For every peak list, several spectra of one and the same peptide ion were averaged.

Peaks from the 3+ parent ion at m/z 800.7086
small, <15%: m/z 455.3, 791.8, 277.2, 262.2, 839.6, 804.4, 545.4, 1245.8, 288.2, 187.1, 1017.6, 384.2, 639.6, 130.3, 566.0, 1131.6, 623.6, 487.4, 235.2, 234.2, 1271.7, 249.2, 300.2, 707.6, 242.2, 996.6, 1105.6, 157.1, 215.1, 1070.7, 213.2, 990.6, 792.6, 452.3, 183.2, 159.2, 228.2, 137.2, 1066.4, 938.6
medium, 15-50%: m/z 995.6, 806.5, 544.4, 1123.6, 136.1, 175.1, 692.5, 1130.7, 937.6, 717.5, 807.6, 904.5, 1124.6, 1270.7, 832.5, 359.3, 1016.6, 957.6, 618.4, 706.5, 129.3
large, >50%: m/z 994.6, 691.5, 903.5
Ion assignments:
175.1 → y1 +R
288.2 → y2 +I
487.4 → y4 +QA
544.4 → y5 +G
691.5 → y6 +F
806.5 → y7 +D
937.6 → y8 +M
994.6 → y9 +G
1123.6 → y10 +E
1270.7 → y11 +F
384.2 → b3 +VM(+15.99)H
455.3 → b4 +A
228.2 → b4++
618.4 → b5 +Y
717.5 → b6 +V
832.5 → b7 +D
903.5 → b8 +A
452.3 → b8++
1016.6 → b9 +L
1130.7 → b10 +N
566.0 → b10++
639.6 → b11++ +F
957.6 → b17++
359.3 → y3 or b6++
136.1 → immonium Y
545.4 → y5 iso1
692.5 → y6 iso1
807.6 → y7 iso1
904.5 → b8 iso1
938.6 → y8 iso1
995.6 → y9 iso1
1017.6 → b9 iso1
1124.6 → y10 iso1
1131.6 → b10 iso1
1271.7 → y11 iso1
Putative IDs:
- VM(+15.99)HAYVDALNFEGMDFGQAIR	very strong
Formula: C106H158N28O32S2 | Monoisotopic mass: 2399.1038 Da | Bond coverage: 17 of 20

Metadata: Sample species: Zea mays. Note that fragmentation was by HCD. The fragment scans are low resolution (about ±0.5 m/z).